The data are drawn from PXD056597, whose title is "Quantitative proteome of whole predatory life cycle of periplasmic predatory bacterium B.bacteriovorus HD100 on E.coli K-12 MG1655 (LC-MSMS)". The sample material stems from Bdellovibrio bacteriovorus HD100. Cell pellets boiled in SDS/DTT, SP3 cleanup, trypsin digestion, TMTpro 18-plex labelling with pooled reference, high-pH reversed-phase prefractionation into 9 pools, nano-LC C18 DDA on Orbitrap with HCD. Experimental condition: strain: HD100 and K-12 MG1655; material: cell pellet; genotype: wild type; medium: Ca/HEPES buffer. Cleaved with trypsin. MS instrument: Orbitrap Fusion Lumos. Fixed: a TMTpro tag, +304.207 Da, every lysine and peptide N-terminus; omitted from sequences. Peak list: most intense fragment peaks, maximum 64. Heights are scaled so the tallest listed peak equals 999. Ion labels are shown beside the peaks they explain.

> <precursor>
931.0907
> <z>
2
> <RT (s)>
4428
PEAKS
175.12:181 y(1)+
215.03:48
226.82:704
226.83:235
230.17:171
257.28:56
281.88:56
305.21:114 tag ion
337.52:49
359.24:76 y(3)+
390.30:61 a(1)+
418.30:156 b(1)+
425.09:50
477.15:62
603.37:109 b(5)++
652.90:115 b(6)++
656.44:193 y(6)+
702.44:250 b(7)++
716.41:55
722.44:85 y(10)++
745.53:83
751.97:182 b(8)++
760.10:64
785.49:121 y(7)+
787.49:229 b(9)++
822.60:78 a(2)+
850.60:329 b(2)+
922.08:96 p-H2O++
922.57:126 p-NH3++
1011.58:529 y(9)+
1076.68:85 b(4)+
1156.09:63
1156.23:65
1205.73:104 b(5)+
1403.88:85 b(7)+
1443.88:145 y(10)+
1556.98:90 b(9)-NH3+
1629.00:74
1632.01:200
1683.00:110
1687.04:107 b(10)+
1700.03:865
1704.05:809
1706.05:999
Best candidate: LKPEEVVVALR (very strong, 99%)
Modified residues: only the fixed ones | Molecular formula: C73[13C]14H151N17[15N]4O22 | Error: -1.4 ppm | Intensity explained: 43% | Bonds covered: 9 of 10 | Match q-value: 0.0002 | Species: Bdellovibrio bacteriovorus | Order taken from the database: P3-E4